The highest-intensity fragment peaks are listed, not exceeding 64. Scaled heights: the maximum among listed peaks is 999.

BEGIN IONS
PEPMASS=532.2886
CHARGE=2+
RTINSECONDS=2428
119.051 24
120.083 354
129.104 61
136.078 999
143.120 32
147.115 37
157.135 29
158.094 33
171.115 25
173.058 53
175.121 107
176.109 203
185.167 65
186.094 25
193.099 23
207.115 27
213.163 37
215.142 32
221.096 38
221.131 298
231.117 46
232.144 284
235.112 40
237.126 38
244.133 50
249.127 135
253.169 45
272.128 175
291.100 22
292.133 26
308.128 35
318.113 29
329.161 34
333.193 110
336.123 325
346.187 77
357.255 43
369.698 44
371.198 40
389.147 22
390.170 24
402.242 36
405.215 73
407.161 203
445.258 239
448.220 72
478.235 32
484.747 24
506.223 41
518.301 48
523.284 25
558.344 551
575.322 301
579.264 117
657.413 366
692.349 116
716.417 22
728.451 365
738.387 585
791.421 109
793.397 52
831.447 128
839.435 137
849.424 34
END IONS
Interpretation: DGYAVIVNGR, near certain, 99%
Elemental formula: C46H74N14O15
Calculated monoisotopic mass: 1062.5458 Da
Intensity explained: 52%
Bond coverage: 8 of 9
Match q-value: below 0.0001
Observed mass: 1062.563 Da
Residues whose order the peaks leave open: D1-G2
Assignments: y1 at 175.121, y2 at 232.144, y3 at 346.187, y4 at 445.258, y5 at 558.344, y6 at 657.413, y7 at 728.451, b2 at 173.058, b3 at 336.123, b4 at 407.161, y1-17 at 158.094, y3-17 at 329.161, b3-18 at 318.113, b4-18 at 389.147, a3 at 308.128, prec-18^2+ at 523.284, AV-28 internal at 143.120, AV internal at 171.115, VI-28 internal at 185.167, GY-28 internal at 193.099, YA-28 internal at 207.115, VI internal at 213.163, GY internal at 221.096, YA internal at 235.112, GYA internal at 292.133, Y immonium at 136.078

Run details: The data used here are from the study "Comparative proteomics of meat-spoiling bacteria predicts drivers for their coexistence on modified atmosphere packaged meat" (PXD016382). Experimental condition: material: bacterial cells; medium: meat simulation medium; time: exponential growth phase. The digesting enzyme was trypsin. For these measurements the instrument was Q Exactive HF-X and fragmentation was done by HCD.